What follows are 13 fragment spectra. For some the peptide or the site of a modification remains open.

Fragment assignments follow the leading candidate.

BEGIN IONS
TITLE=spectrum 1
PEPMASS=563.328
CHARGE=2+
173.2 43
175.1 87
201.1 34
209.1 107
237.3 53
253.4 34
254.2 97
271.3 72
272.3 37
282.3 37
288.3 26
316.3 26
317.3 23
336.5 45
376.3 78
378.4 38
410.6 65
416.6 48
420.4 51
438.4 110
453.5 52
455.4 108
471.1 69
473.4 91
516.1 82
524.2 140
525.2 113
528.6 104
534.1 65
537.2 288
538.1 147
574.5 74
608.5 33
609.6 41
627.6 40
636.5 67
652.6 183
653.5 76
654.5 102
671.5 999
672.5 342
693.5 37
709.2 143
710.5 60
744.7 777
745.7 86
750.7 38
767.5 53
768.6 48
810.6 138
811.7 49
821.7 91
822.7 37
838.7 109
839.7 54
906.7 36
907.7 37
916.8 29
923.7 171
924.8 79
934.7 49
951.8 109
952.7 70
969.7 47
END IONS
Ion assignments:
175.1  y1
288.3  y2
473.4  y4
237.3  y4++
574.5  y5
671.5  y6
455.4  b3
710.5  b6
838.7  b7
951.8  b8
654.5  y6-NH3
282.3  b2-NH3
438.4  b3-NH3
636.5  b5-NH3
693.5  b6-NH3
821.7  b7-NH3
934.7  b8-NH3
810.6  y7-NH3 or a7
923.7  y8-NH3 or a8
672.5  y6 13C
822.7  b7-NH3 13C
839.7  b7 13C
952.7  b8 13C
Best candidate: (cam)-QLRPTGQLR (confidence 0.80)

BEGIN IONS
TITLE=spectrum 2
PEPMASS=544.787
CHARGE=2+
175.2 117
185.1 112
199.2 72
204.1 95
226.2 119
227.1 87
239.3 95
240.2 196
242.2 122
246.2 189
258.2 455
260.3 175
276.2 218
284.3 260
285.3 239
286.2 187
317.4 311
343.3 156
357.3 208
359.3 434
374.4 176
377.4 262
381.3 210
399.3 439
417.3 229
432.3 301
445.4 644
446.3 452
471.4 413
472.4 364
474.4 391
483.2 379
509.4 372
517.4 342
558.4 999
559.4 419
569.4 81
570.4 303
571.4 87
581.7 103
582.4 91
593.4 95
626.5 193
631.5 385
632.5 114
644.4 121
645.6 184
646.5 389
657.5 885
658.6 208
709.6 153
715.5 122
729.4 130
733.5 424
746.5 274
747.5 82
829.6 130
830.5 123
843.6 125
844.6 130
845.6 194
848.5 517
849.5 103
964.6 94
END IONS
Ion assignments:
175.2  y1
246.2  y2
374.4  y3
445.4  y4
558.4  y5
657.5  y6
432.3  b4
644.4  b6
715.5  b7
843.6  b8
357.3  y3-NH3
626.5  b6-H2O
204.1  a2
559.4  y5 13C
658.6  y6 13C
Best candidate: (cam)-SSAEVIAQAR (confidence 0.65) or SSAE(cam)VIAQAR (confidence 0.05)

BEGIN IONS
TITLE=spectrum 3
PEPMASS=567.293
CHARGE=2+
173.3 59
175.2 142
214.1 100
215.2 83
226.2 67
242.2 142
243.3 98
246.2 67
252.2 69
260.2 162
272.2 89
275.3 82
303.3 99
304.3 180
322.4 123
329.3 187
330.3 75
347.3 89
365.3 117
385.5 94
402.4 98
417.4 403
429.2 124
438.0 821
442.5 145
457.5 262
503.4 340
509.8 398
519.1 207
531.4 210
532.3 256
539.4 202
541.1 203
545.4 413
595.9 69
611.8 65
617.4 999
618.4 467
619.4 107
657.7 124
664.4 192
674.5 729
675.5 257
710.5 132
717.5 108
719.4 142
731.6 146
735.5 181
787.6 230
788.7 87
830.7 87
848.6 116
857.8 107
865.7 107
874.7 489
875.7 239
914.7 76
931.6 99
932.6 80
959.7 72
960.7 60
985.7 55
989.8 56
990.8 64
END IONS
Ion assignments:
175.2  y1
304.3  y2
417.4  y3
545.4  y4
674.5  y5
787.6  y6
874.7  y7
438.0  y7++
989.8  y8
260.2  b2
347.3  b3
717.5  b6
830.7  b7
959.7  b8
242.2  b2-H2O
675.5  y5 13C
788.7  y6 13C
875.7  y7 13C
Best candidate: (cam)-SDSLEKIER (confidence 0.50) or SD(cam)SLEKIER (confidence 0.35)
Species: Homo sapiens

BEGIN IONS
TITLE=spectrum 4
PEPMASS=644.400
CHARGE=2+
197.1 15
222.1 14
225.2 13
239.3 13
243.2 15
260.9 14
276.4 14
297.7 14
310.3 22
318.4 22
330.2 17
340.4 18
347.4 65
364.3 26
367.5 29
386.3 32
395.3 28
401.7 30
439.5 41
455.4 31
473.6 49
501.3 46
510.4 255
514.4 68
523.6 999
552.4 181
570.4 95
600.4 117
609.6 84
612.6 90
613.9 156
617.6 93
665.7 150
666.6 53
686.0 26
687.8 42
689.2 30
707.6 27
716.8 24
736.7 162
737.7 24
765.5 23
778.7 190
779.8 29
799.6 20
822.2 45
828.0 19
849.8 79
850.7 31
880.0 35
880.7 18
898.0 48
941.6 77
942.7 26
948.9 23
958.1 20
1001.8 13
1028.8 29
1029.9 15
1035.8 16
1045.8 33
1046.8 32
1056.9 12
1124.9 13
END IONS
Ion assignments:
347.4  y3
510.4  y4
736.7  y6
849.8  y7
948.9  y8
1045.8  y9
523.6  y9++
439.5  b4
552.4  b5
665.7  b6
778.7  b7
941.6  b8
666.6  b6 13C
737.7  y6 13C
779.8  b7 13C
850.7  y7 13C
942.7  b8 13C
Best candidate: (fo)-TLPVLLLYSIK (confidence 0.90)
Species: Homo sapiens

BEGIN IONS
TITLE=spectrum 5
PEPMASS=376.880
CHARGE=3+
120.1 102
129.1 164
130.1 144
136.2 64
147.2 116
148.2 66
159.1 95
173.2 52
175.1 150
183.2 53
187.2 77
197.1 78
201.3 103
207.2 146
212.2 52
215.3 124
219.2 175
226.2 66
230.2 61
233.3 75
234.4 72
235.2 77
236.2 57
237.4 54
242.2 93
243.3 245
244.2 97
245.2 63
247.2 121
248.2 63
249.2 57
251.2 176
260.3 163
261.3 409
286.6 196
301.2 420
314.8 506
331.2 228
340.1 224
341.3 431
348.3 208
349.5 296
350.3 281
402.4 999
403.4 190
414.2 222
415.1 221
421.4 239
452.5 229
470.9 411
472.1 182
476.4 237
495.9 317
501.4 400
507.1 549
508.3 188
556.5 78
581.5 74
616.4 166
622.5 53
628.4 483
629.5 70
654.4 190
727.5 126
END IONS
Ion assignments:
147.2  y1
244.2  y2
301.2  y3
402.4  y4
501.4  y5
251.2  y5++
616.4  y6
242.2  b2
628.4  b6
314.8  b6++
727.5  b7
129.1  y1-H2O
226.2  y2-H2O
403.4  y4 13C
629.5  b6 13C
Best candidate: IKGDVDVTGPK (confidence 0.90)

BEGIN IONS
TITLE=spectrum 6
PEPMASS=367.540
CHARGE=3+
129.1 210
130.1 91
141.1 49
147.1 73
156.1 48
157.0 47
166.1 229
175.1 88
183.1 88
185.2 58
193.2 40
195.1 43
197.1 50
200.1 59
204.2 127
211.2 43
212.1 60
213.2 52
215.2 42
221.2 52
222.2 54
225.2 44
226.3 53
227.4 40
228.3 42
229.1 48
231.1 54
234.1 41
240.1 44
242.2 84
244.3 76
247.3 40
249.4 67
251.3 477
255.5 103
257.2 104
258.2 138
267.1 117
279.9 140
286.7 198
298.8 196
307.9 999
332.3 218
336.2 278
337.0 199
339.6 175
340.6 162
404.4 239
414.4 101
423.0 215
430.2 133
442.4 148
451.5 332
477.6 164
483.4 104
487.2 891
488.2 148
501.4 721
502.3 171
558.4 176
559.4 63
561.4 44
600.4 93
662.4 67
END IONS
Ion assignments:
147.1  y1
404.4  y3
501.4  y4
251.3  y4++
307.9  y5++
423.0  y7++
257.2  b2
600.4  b5
240.1  b2-NH3
229.1  a2
487.2  b4 or y8++
502.3  y4 13C
Best candidate: (cam)-AKDDLPTRK (confidence 0.35) or AKDD(cam)LPTRK (confidence 0.15) or AKD(cam)DLPTRK (confidence 0.15) or AK(cam)DDLPTRK (confidence 0.05)

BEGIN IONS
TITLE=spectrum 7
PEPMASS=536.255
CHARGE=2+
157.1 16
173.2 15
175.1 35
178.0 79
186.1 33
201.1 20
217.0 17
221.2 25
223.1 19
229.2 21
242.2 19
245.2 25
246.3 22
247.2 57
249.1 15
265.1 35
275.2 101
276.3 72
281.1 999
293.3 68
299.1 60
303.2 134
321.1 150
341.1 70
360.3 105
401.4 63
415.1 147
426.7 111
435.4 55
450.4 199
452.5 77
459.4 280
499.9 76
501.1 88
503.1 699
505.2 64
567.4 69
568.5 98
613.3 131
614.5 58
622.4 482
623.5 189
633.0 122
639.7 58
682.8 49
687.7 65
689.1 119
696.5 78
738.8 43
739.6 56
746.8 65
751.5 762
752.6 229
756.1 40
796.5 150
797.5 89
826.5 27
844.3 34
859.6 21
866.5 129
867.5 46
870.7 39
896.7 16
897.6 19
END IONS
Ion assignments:
246.3  y2
360.3  y3
459.4  y4
622.4  y5
751.5  y6
866.5  y7
321.1  b2
450.4  b3
613.3  b4
826.5  b6
229.2  y2-NH3
303.2  b2-H2O
293.3  a2
614.5  b4 13C
623.5  y5 13C
752.6  y6 13C
867.5  y7 13C
Best candidate: (ac)-YDEYVNVK (confidence 0.90)
Species: Homo sapiens

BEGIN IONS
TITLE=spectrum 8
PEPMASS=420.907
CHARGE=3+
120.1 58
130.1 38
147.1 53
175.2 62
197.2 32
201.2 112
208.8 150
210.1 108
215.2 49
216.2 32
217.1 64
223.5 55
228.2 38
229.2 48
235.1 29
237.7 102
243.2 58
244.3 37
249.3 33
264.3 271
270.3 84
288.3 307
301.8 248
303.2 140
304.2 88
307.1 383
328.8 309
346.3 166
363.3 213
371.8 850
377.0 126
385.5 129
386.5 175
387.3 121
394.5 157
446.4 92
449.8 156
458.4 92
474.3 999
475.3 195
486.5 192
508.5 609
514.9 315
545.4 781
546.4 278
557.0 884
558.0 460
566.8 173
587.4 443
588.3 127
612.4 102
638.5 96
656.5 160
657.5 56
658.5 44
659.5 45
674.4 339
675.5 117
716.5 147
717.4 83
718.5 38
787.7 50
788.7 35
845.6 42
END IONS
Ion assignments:
147.1  y1
303.2  y2
208.8  y3++
545.4  y4
674.4  y5
394.5  y6++
458.4  y7++
346.3  b2
474.3  b3
237.7  b3++
587.4  b4
716.5  b5
845.6  b6
130.1  y1-NH3
264.3  y4-H2O++
120.1  immonium F
475.3  b3 13C
546.4  y4 13C
588.3  b4 13C
675.5  y5 13C
717.4  b5 13C
Best candidate: (ac)-RFQLEELRK (confidence 0.85)
Species: Homo sapiens

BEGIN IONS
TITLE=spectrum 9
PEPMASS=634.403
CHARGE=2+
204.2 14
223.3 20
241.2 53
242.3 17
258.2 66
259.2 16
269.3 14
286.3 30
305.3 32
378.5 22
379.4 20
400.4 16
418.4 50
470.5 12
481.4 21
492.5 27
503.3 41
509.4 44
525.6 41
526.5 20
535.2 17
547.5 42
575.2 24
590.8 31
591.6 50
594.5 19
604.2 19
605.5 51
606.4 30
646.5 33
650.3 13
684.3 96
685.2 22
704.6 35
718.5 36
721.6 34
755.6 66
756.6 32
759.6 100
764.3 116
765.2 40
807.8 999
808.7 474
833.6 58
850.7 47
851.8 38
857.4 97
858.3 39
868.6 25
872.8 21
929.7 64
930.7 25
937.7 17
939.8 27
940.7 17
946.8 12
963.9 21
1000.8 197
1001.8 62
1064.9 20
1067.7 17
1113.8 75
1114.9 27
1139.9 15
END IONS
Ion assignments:
204.2  y2
305.3  y3
418.4  y4
547.5  y5
646.5  y6
759.6  y7
872.8  y8
929.7  y9
1000.8  y10
1113.8  y11
509.4  b5
721.6  b7
850.7  b8
963.9  b9
1064.9  b10
378.5  b4-H2O
492.5  b5-NH3
605.5  b6-NH3
704.6  b7-NH3
833.6  b8-NH3
481.4  a5
930.7  y9 13C
1001.8  y10 13C
1114.9  y11 13C
Best candidate: (+26)-KLAGILVELTGK (confidence 0.85)
Species: Escherichia coli

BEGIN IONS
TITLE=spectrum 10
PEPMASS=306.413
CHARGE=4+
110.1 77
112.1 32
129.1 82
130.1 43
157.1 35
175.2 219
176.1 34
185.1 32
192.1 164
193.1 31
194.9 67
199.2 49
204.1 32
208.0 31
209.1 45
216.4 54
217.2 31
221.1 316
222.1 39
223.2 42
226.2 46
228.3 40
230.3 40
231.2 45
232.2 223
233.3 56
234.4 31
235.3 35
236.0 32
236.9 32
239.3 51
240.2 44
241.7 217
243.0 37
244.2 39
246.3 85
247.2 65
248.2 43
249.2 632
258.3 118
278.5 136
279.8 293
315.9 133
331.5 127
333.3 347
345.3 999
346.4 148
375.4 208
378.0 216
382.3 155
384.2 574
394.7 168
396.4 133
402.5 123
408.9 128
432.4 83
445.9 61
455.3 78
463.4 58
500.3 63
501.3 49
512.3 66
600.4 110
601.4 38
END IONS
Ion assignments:
175.2  y1
333.3  y3
241.7  b4++
258.3  b2 or y5-H2O++
110.1  immonium H
Best candidate: (cam)-SLHSAHSLASR (confidence 0.40)

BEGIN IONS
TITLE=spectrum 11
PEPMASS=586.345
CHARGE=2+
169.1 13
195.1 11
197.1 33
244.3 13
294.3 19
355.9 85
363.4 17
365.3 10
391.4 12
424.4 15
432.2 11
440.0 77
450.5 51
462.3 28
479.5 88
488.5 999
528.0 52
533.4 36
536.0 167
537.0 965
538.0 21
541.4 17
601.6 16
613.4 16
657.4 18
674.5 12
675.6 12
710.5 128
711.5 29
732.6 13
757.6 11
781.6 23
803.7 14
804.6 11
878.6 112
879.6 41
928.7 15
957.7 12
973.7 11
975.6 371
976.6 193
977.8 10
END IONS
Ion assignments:
244.3  y2
710.5  y6
355.9  y6++
781.6  y7
878.6  y8
440.0  y8++
975.6  y9
488.5  y9++
537.0  y10++
197.1  b2
462.3  b5
479.5  y9-H2O++
528.0  y10-H2O++
711.5  y6 13C
879.6  y8 13C
976.6  y9 13C
Best candidate: VPPPAPPSK(cam)PK (confidence 0.70)

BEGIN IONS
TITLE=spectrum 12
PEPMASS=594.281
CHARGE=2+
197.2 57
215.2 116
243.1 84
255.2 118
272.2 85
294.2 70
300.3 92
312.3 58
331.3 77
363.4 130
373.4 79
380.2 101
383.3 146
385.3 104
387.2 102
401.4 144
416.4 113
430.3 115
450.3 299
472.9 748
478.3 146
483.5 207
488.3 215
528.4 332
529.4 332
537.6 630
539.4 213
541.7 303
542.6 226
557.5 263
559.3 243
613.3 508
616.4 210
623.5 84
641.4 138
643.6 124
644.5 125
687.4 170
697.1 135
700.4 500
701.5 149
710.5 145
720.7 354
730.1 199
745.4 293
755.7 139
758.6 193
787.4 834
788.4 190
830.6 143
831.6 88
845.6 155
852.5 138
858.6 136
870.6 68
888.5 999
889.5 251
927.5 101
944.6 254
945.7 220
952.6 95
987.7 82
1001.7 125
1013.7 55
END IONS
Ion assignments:
363.4  y3
450.3  y4
613.3  y5
700.4  y6
787.4  y7
888.5  y8
300.3  b3
401.4  b4
488.3  b5
870.6  y8-H2O
383.3  b4-H2O
272.2  a3
373.4  a4
701.5  y6 13C
788.4  y7 13C
889.5  y8 13C
Best candidate: N(deam)AITSSYSSTR (confidence 0.98)

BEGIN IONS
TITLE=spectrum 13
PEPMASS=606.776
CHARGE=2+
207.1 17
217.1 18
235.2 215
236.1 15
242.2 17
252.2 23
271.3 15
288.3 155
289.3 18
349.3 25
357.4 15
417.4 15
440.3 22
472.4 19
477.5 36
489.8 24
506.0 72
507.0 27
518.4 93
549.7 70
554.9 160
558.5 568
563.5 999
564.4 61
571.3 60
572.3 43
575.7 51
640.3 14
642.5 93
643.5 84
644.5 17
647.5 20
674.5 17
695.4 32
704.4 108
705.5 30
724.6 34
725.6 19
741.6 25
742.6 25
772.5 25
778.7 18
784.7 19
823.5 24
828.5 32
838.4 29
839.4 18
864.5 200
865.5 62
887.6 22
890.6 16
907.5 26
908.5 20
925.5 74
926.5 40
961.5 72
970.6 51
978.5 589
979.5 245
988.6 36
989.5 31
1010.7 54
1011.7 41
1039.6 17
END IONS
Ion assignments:
288.3  y2
518.4  y4
647.5  y5
704.4  y6
864.5  y7
978.5  y8
489.8  y8++
558.5  y9++
235.2  b2
349.3  b3
695.4  b6
925.5  b8
961.5  y8-NH3
907.5  b8-H2O
705.5  y6 13C
865.5  y7 13C
926.5  b8 13C
979.5  y8 13C
Best candidate: PHNC(cam)GETELR (confidence 0.99)
Species: Homo sapiens

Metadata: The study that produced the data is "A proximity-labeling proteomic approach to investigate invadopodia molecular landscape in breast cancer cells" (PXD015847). Species sampled: Homo sapiens. BioID proximity biotinylation was used to map the in-cell neighbours of the invadopodia protein Tks5 in MDA-MB-231 breast cancer cells seeded on gelatin. Biotinylated proteins captured from cells expressing full-length Tks5-BirA*, PX-domain-deleted Tks5-BirA* (short form, not localized to invadopodia) or BirA* alone were compared by label-free quantification, with biological duplicates each injected three times. The peptides result from digestion with trypsin. Run on LTQ Orbitrap Velos. Fragment tolerance: 0.5 m/z.